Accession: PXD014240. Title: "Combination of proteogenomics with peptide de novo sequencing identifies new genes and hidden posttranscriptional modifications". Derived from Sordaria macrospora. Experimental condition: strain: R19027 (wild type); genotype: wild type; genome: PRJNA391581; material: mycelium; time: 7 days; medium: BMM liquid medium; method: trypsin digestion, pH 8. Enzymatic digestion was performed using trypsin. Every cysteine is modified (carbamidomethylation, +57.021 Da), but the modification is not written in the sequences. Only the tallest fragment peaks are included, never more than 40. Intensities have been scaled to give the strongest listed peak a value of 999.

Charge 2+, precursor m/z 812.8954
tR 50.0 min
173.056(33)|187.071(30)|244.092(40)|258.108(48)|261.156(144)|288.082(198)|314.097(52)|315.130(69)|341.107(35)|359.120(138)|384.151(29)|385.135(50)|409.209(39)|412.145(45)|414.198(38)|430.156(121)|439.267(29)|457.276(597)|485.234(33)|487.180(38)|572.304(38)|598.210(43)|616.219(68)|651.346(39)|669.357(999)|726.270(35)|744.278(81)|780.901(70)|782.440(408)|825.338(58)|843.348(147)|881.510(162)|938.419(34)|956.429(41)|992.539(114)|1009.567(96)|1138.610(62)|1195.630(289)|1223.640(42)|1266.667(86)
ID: DGDAAGEQVIPDPVGGK - 99%
Modifications: none
Calculated monoisotopic mass: 1623.7740 Da
Mass error: +1.4 ppm
Matched intensity: 94%
Bond coverage: 12 of 16
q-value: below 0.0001
From protein: Glutathione S-transferase omega-like 2 (SMACR_01776, A0A8S9A670)
Residues: 176-192
Taxon: Sordaria macrospora
Stretches of unproven order: D1-G2, P13-V14, G15-K17
What each peak is: y3 261.156; y5 457.276; y6 572.304; y7 669.357; y8 782.440; y9 881.510; y10 1009.567; y11 1138.610; y12 1195.630; y13 1266.667; b2 173.056; b3 288.082; b4 359.120; b5 430.156; b6 487.180; b7 616.219; b8 744.278; b9 843.348; b10 956.429; y7-H2O 651.346; y10-NH3 992.539; b4-H2O 341.107; b5-H2O 412.145; b7-H2O 598.210; b8-H2O 726.270; b9-H2O 825.338; b10-H2O 938.419; internal DA 187.071; internal GDA 244.092; internal EQ 258.108; internal GEQ 315.130; internal PDPV 409.209; internal GEQV 414.198